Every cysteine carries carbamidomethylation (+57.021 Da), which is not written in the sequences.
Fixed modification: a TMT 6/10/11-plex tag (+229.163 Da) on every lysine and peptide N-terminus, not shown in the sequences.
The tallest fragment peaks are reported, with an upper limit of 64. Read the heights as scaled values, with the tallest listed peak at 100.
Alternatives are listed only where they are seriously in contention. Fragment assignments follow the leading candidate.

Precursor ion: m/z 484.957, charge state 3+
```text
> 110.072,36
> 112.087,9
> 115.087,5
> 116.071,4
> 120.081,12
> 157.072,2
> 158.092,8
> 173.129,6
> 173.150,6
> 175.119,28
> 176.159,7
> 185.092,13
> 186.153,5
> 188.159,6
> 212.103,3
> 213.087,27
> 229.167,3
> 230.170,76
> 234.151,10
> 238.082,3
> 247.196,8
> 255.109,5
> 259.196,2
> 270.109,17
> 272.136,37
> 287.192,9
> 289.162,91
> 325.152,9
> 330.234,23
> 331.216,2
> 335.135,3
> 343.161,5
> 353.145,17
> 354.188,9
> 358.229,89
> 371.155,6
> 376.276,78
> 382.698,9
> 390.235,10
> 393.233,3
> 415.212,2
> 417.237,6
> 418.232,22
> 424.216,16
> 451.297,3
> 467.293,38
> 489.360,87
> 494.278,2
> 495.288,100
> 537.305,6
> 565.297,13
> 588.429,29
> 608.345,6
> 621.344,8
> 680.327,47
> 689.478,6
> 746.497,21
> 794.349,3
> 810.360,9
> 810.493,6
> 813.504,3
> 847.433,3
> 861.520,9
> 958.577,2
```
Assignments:
mz,ion
376.28,y1 +K
489.36,y2 +L
588.43,y3 +V
689.48,y4 +T
746.50,y5 +G
861.52,y6 +D
958.58,y7 +P
358.23,b1 +Q
495.29,b2 +H
354.19,b4 2+ +PD
382.70,b5 2+ +G
847.43,b6-H2O
424.22,b6-H2O 2+
330.23,a1
467.29,a2
185.09,internal-PD-CO
213.09,internal-PD
270.11,internal-PDG
371.16,internal-PDGT
110.07,imm H
230.17,cleaved tag
First choice: QHPDGTVLK
Match probability: 0.99
Modified residues: only the fixed ones; Molecular formula: C59[13C]8H111N15[15N]2O18; Intensity explained: 60%; Observed mass: 1451.849 Da

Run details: Organism: Homo sapiens. Sample conditions: material: lysate mix of HEK293, K-562, HepG2 cells and placenta; method: kinobeads pull-down, TMT labelled. Digestion protease: trypsin.